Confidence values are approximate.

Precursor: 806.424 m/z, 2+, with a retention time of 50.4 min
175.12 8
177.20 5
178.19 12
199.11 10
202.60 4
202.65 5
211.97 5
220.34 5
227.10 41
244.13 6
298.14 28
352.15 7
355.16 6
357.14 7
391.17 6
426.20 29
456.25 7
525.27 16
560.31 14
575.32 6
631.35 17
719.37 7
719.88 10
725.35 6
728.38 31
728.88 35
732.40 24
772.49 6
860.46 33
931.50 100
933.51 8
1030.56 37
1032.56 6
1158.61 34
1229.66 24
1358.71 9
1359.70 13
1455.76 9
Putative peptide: GVPEAQVAQTAGSGLAR (99%)
Elemental formula: C67H114N22O24; Backbone bonds with an ion: 11 of 16; Protein's organism: Homo sapiens; Neutral mass: 1610.833 Da; Order taken from the database: G1-V2, G12-A16
Fragment ions: 931.50: y10, 227.10: internal-PE, 1030.56: y11, 728.88: y15^2 isotope, 1158.61: y12, 860.46: y9, 728.38: y15^2, 426.20: internal-PEAQ, 298.14: internal-PEA, 1229.66: y13, 732.40: y8, 631.35: y7, 525.27: internal-PEAQV, 560.31: y6, 719.88: y15-H2O^2 isotope, 199.11: internal-PE-CO, 1455.76: y15, 1358.71: y14, 175.12: y1, 719.37: y15-H2O^2

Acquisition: Sampled organism(s): Homo sapiens. Recorded for this sample: material: retinal pigment epithelium, organelle-enriched fraction; clinical group: no AMD (Minnesota Grading System stage 1). Cleaved with trypsin. The instrument in this experiment was Orbitrap Fusion Lumos.